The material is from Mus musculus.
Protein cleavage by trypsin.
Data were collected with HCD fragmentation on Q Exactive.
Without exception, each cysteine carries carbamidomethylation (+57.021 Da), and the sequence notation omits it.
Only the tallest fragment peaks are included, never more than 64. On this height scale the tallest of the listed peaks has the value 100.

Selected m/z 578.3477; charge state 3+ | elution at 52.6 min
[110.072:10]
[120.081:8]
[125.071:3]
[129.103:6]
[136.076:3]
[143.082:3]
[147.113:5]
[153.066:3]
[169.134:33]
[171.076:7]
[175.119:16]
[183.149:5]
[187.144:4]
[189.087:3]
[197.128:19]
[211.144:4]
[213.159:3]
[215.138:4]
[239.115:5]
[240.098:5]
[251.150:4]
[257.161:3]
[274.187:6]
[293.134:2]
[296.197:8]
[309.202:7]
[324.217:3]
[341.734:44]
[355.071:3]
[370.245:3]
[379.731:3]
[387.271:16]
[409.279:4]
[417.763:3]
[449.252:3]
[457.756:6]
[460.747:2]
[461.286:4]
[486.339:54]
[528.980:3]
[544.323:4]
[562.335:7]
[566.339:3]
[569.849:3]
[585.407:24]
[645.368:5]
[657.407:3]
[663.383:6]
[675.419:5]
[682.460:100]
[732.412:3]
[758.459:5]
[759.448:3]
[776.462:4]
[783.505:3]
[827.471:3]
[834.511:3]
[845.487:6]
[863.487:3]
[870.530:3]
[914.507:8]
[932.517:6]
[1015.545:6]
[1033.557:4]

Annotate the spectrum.
175.12 [y1] | 274.19 [y2] | 387.27 [y3] | 486.34 [y4] | 585.41 [y5] | 682.46 [y6] | 341.73 [y6^2] | 783.51 [y7] | 211.14 [b2] | 461.29 [b4] | 562.34 [b5] | 675.42 [b6] | 776.46 [b7] | 257.16 [y2-NH3] | 370.25 [y3-NH3] | 544.32 [b5-H2O] | 657.41 [b6-H2O] | 758.46 [b7-H2O] | 379.73 [b7-H2O^2] | 845.49 [b8-H2O] | 932.52 [b9-H2O] | 183.15 [a2] | 169.13 [int PV-CO] | 171.08 [int TS-H2O] | 187.14 [int TL-CO] | 189.09 [int TS] | 197.13 [int PV] | 213.16 [int VL] | 215.14 [int TL] | 239.12 [int HT] | 251.15 [int LH] | 296.20 [int PVV] | 409.28 [int PVVL] | 449.25 [int PLHT] | 663.38 [int PLHTLT] | 110.07 [imm. H]

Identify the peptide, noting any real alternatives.
LPLHTLTSSTPVVLVR (high)

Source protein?
Transmembrane protein 11, mitochondrial (Tmem11, Q8BK08), residues 144 to 159.

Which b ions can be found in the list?
b2, b4, b5, b6 and b7.

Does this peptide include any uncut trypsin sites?
There are none.

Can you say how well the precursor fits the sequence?
The computed m/z is 578.3488; the error is therefore -2.0 ppm.